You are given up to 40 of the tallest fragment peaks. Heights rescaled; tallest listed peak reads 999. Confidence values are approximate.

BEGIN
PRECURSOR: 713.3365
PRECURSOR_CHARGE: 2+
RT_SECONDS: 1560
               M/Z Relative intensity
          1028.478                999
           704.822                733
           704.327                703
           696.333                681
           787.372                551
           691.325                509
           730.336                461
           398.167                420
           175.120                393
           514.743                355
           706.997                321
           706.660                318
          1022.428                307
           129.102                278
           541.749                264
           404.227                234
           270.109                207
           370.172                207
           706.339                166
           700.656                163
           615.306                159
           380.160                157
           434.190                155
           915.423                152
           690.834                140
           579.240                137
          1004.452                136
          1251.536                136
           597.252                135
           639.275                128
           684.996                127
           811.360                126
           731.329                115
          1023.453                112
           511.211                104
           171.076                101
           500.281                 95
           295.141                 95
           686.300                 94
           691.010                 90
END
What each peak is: 704.82: precursor-NH3++; 704.33: precursor-H2O++; 696.33: y5; 730.34: b6; 175.12: y1; 1022.43: b8; 541.75: y8++; 404.23: y3; 615.31: b5; 1251.54: b10; 597.25: y9-H2O++; 811.36: y6; 500.28: b4
Candidate sequences:
#1 LTERDDYETQR (confident, 99%)
Modified residues: none; Formula: C58H92N18O24; Precursor error: +3.7 ppm; Explained intensity: 41%; Bonds covered: 6 of 10; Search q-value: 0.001; Source protein: ATP-citrate synthase (WBGene00276589, A0A2A6B4Z6); Protein positions: 33-43; Stretches of unproven order: L1-E3, Y7-E8, T9-Q10

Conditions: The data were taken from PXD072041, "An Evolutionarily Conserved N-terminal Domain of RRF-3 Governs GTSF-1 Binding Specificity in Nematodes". Organisms in this study: Caenorhabditis briggsae and Pristionchus pacificus. The sample: material: whole animals (gravid adults); genotype: wild type; treatment: IgG control (rabbit IgG); time: adult; extract: immunoprecipitation. The sample was digested using trypsin. The mass spectrometer used was Q Exactive Plus, with HCD as the fragmentation method.